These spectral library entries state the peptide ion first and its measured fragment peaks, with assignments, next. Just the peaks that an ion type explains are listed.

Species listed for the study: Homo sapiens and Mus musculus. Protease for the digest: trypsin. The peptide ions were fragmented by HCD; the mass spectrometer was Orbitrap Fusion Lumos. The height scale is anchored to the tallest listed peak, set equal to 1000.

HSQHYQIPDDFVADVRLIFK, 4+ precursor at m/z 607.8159
[147.113,116] (y1)
[245.611,46] (b4 2+)
[292.129,65] (internal-YQ)
[294.181,113] (y2)
[327.143,80] (b5 2+)
[328.114,134] (internal-PDD)
[382.167,74] (b6-H2O 2+)
[388.263,356] (y6 2+)
[391.173,1000] (b6 2+)
[447.715,252] (b7 2+)
[475.183,95] (internal-PDDF)
[490.216,187] (b4)
[512.281,182] (y13 3+)
[574.250,47] (internal-PDDFV)
[603.314,40] (precursor-H2O 4+)
[603.563,74] (precursor-NH3 4+)
[603.810,87] (precursor-NH3 4+ isotope)
[604.364,47] (y10 2+)
[611.268,159] (b10 2+)
[653.279,132] (b5)
[661.877,86] (y11 2+)
[684.803,95] (b11 2+)
[719.390,76] (y12 2+)
[758.487,45] (y6-NH3)
[767.917,926] (y13 2+)
[775.519,137] (y6)
[781.338,203] (b6)
[824.457,115] (y14 2+)
[890.545,91] (y7)
[894.421,241] (b7)
[961.582,232] (y8)
[1060.651,84] (y9)
Estimated confidence: secure